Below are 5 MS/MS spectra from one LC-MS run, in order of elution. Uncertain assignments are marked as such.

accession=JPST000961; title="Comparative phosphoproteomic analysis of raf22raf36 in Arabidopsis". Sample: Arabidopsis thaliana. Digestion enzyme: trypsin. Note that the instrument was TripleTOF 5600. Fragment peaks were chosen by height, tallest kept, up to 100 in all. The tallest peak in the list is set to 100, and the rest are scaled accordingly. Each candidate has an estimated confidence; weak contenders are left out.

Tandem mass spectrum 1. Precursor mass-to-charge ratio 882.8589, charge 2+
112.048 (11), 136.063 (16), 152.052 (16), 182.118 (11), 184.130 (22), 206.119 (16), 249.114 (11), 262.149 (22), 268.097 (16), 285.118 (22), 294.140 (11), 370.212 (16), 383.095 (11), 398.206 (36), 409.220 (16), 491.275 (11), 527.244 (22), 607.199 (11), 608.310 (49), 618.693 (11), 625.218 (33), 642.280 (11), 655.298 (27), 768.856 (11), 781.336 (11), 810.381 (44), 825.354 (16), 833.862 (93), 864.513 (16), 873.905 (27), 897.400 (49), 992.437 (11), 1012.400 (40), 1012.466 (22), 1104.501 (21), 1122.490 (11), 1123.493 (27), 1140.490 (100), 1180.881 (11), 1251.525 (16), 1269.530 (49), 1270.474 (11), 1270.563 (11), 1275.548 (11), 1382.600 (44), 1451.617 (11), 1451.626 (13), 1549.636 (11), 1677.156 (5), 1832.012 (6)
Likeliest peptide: S[Phospho]QSLEQDSSDQAFSR (confidence 55%); alternatively SQS[Phospho]LEQDSSDQAFSR (confidence 45%)
Same sequence; the site is what is uncertain.
Observed mass: 1763.703 Da
Matched peaks (first sequence): y2 262.15; b3-H3PO4 285.12; b3 383.10; b4-H3PO4 398.21; y3 409.22; b5-H3PO4 527.24; b5-H2O 607.20; y5 608.31; b5 625.22; b6-H3PO4 655.30; y7 810.38; p-H3PO4++ 833.86; y8 897.40; y10-H2O 1122.49; y10 1140.49; y11-H2O 1251.53; y11 1269.53; y12 1382.60; y13-H2O 1451.63

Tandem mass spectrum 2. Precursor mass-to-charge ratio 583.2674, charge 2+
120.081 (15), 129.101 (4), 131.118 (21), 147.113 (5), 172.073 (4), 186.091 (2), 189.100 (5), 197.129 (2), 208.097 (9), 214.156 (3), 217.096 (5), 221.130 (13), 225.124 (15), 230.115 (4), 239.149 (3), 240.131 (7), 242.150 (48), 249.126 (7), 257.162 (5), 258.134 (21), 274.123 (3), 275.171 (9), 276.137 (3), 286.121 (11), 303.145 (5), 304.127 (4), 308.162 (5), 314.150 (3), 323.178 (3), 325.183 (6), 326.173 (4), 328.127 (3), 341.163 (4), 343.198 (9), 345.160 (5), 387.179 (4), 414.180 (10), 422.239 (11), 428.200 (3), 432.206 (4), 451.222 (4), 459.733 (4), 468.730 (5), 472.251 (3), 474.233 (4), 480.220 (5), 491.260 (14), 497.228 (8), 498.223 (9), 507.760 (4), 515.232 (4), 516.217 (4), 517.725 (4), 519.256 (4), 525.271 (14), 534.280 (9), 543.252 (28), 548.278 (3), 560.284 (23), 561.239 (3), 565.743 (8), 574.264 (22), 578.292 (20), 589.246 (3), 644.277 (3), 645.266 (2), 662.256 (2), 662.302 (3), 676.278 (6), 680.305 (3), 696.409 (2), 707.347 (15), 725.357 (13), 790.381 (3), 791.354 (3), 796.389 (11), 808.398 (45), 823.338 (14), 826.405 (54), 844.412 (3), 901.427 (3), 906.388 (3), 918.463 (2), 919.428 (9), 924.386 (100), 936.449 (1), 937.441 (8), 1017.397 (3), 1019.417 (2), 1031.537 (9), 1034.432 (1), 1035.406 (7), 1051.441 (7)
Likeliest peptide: LQTFSS[Phospho]FQK (confidence 98%)
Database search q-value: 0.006 | Observed mass: 1164.520 Da
Matched peaks: F immonium 120.08; y1-H2O 129.10; y1 147.11; a2 214.16; b2-NH3 225.12; internal-QT 230.12; b2 242.15; y2-H2O 257.16; y2 275.17; y4-H2O++ 286.12; b3-H2O 325.18; b3-NH3 326.17; b3 343.20; y3 422.24; b4-H2O 472.25; y4-H3PO4 491.26; y8-H2O++ 517.73; p-H3PO4++ 534.28; p-H2O++ 574.26; y5-H3PO4 578.29; y4 589.25; y5 676.28; y6-H3PO4 725.36; y6 823.34; y7-H3PO4 826.41; y7-H2O 906.39; y7 924.39; b8 1019.42; y8-H2O 1034.43; y8-NH3 1035.41

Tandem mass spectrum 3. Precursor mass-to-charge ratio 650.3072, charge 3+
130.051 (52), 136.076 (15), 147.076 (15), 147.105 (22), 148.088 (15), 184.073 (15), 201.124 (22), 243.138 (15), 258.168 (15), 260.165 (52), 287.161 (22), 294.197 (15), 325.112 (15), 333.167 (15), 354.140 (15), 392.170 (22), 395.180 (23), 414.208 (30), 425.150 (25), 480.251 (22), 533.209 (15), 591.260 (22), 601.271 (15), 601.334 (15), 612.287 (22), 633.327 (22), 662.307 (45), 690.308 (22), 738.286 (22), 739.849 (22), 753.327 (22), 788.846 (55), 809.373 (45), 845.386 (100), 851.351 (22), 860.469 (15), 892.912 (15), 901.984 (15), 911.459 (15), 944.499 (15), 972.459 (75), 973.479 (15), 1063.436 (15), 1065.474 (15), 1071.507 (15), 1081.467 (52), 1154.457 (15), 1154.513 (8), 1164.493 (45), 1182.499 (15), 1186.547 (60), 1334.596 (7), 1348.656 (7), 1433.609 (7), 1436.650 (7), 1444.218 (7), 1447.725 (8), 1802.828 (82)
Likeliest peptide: TRSS[Phospho]PELTETHGEALLQ (confidence 70%); alternatively TRS[Phospho]SPELTETHGEALLQ (confidence 20%); alternatively T[Phospho]RSSPELTETHGEALLQ (confidence 10%)
Same sequence; the site is what is uncertain.
Observed mass: 1947.900 Da
Matched peaks (first sequence): y1-NH3 130.05; y1 147.08; y2-NH3 243.14; y2 260.17; b4-H3PO4 414.21; b6 738.29; b14-H3PO4++ 739.85; b13++ 753.33; b14++ 788.85; b15++ 845.39; b7 851.35; b16-H2O++ 892.91; b9-H2O 1063.44; b9 1081.47; a10 1154.51; b10-H2O 1164.49; b10 1182.50; b16 1802.83

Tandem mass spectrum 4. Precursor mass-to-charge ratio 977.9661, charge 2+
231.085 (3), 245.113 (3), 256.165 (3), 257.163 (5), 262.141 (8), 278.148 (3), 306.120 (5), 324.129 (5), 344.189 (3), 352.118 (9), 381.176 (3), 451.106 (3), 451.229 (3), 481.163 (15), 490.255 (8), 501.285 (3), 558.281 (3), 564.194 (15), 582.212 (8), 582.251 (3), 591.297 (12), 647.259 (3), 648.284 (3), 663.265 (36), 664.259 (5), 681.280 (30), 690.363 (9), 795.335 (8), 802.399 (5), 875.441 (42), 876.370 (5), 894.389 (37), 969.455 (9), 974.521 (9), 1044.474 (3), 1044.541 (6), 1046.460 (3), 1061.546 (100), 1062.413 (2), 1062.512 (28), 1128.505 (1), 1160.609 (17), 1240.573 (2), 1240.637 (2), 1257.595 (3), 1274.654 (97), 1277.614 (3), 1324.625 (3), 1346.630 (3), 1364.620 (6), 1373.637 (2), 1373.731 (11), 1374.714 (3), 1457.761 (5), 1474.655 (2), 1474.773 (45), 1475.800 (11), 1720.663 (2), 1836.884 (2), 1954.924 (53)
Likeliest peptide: C[Trioxidation]SLETVNVSVGQVTEVDK (confidence 85%)
Observed mass: 1953.918 Da
Matched peaks: y2-NH3 245.11; y2 262.14; a3 324.13; b3 352.12; b4 481.16; y4 490.26; b5-H2O 564.19; b5 582.21; y5 591.30; b6-H2O 663.27; b6 681.28; y6 690.36; y15++ 802.40; y8 875.44; b8-H2O 876.37; b8 894.39; p-NH3++ 969.46; y9 974.52; y10-NH3 1044.54; y10 1061.55; y11 1160.61; y12 1274.65; b13-H2O 1346.63; b13 1364.62; y13 1373.73; y14-NH3 1457.76; y14 1474.77; p 1954.92

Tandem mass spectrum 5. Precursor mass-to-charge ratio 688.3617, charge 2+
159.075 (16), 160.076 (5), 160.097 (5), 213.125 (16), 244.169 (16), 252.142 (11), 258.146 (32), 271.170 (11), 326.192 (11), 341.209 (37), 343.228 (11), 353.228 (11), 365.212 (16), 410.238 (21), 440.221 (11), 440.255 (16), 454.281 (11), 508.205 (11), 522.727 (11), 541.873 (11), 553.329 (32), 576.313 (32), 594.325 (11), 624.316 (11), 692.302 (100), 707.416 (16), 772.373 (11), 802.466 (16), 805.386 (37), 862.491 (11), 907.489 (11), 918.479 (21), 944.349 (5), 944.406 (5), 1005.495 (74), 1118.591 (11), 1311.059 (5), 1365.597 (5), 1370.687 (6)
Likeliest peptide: SAVISLLPSS[Phospho]PPK (confidence 90%); alternatively SAVISLLPS[Phospho]SPPK (confidence 5%)
Same sequence; the site is what is uncertain.
Observed mass: 1374.709 Da
Matched peaks (first sequence): b2 159.08; y2 244.17; b3 258.15; y4-H3PO4 410.24; b5-H2O 440.26; b6-H2O 553.33; y6-H3PO4 594.33; y6 692.30; y7-H3PO4 707.42; y7 805.39; y8 918.48; y9 1005.50; y10 1118.59